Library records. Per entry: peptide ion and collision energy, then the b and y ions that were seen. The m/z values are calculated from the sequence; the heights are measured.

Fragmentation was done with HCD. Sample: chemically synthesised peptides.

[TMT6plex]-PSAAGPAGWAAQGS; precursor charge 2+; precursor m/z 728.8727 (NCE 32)
106.050, 80 = y1
291.130, 230 = y3
362.167, 110 = y4
414.255, 50 = b2
485.292, 170 = b3
556.329, 330 = b4
613.351, 390 = b5
781.441, 450 = b7
838.462, 999 = b8
1024.541, 360 = b9
1095.578, 270 = b10
1166.616, 250 = b11

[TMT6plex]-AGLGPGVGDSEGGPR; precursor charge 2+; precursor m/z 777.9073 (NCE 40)
175.119, 200 = y1
272.172, 120 = y2
301.207, 410 = b1
329.193, 80 = y3
358.229, 679 = b2
386.215, 629 = y4
471.313, 460 = b3
515.257, 70 = y5
528.334, 460 = b4
602.289, 999 = y6
682.409, 280 = b6
717.316, 60 = y7
774.338, 140 = y8
781.477, 130 = b7
838.498, 60 = b8
873.406, 50 = y9
930.428, 70 = y10
953.525, 260 = b9
1027.480, 260 = y11
1040.557, 80 = b10
1084.502, 320 = y12
1169.600, 50 = b11
1197.586, 80 = y13
1226.621, 40 = b12
1254.607, 220 = y14
1283.643, 40 = b13
1380.696, 120 = b14

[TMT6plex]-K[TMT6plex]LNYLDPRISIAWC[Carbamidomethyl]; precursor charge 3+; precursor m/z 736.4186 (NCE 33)
179.048, 80 = y1
294.218, 10 = b1(2+)
350.760, 20 = b2(2+)
365.128, 40 = y2
407.781, 40 = b3(2+)
489.313, 40 = b4(2+)
545.855, 30 = b5(2+)
603.368, 999 = b6(2+)
886.545, 20 = b11(2+)
922.064, 50 = b12(2+)
1002.519, 380 = y8
1015.104, 10 = b13(2+)
1205.729, 80 = b6

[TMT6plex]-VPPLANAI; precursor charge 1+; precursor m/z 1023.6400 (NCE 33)
329.239, 320 = b1
426.291, 50 = b2
598.356, 70 = y6
636.428, 50 = b4
695.409, 999 = y7
707.465, 40 = b5
821.508, 30 = b6
892.545, 20 = b7

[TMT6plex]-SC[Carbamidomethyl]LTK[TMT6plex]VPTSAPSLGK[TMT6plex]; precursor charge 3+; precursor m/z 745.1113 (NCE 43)
317.202, 240 = b1
376.276, 370 = y1
433.297, 699 = y2
477.233, 390 = b2
524.815, 999 = b5(2+)
546.381, 280 = y3
574.349, 529 = b6(2+)
590.317, 300 = b3
622.875, 30 = b7(2+)
633.413, 250 = y4
673.399, 130 = b8(2+)
691.365, 270 = b4
716.915, 130 = b9(2+)
730.466, 869 = y5
752.434, 70 = b10(2+)
801.503, 140 = y6
822.508, 20 = y12(2+)
844.476, 20 = b12(2+)
888.535, 100 = y7
989.583, 100 = y8
1048.623, 150 = b5
1086.636, 260 = y9
1147.691, 90 = b6
1185.704, 20 = y10

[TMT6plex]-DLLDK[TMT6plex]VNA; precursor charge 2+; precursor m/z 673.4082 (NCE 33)
345.197, 450 = b1
458.281, 300 = b2
522.329, 480 = b5(2+)
571.365, 280 = b3
571.863, 789 = b6(2+)
628.884, 739 = b7(2+)
660.424, 919 = y4
686.392, 999 = b4
775.451, 200 = y5
888.535, 250 = y6
1001.619, 240 = y7

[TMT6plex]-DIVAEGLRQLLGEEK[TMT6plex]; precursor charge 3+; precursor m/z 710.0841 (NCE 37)
345.197, 999 = b1
376.276, 599 = y1
458.281, 599 = b2
505.318, 400 = y2
542.322, 400 = b8(2+)
557.350, 599 = b3
628.387, 400 = b4
686.411, 999 = y10(2+)
691.382, 999 = y4
757.429, 599 = b5
786.451, 200 = y12(2+)
804.466, 400 = y5
814.451, 400 = b6
835.986, 400 = y13(2+)
892.528, 400 = y14(2+)